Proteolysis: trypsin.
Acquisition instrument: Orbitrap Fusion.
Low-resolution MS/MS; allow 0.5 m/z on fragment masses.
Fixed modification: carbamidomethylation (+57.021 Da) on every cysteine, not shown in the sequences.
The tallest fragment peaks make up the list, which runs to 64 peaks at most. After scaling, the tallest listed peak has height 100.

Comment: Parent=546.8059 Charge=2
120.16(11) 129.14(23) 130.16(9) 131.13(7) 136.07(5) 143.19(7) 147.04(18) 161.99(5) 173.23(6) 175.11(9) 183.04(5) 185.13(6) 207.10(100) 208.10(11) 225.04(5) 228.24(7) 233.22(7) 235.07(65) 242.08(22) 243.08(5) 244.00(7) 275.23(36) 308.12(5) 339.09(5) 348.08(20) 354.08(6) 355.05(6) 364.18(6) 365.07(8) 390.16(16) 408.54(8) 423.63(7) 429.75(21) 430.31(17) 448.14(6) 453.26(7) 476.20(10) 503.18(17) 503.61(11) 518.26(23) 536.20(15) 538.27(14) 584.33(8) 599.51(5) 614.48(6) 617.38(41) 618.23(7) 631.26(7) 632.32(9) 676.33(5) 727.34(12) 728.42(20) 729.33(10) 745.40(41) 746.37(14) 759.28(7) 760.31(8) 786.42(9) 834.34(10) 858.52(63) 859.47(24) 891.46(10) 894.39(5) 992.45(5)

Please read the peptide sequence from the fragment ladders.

The precursor ion (m/z 546.8059, charge 2+) has a neutral mass of 1091.597 Da.

y series, C-terminal end first, starting from the mass of water plus a proton (19.018):
y1 147.04: +128.02 = K/Q
y2 275.23: +128.19 = K/Q
y3 390.16: +114.93 = D
y4 518.26: +128.10 = K/Q
y5 617.38: +99.12 = V
y6 745.40: +128.02 = K/Q
y7 858.52: +113.12 = L/I
MH+ minus the last y ion: 234.08 = possibly A + Y, or F + S, or H + P, or M(+15.99) + S

b ladder from the N-terminus, baseline proton = 1.007:
b2 235.07: +234.06 = possibly A + Y, or F + S, or H + P, or M(+15.99) + S
b3 348.08: +113.01 = L/I
b4 476.20: +128.12 = K/Q

So far the sequence reads [234.06]L(K/Q)V(K/Q)D(K/Q)(K/Q), with masses in place of the unread parts. Any L could be I.

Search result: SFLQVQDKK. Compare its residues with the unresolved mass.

234.06: SF, 234.100 by calculation
The peptide's calculated mass is 1091.598 Da.

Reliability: 99%
Assignments:
120.16: immonium F
129.14: y1-H2O
147.04: y1
207.10: a2
235.07: b2
275.23: y2
348.08: b3
390.16: y3
429.75: y7²⁺
476.20: b4
503.18: y8²⁺
518.26: y4
617.38: y5
618.23: y5 iso1
727.34: y6-H2O
728.42: y6-NH3
729.33: y6-NH3 iso1
745.40: y6
746.37: y6 iso1
858.52: y7
859.47: y7 iso1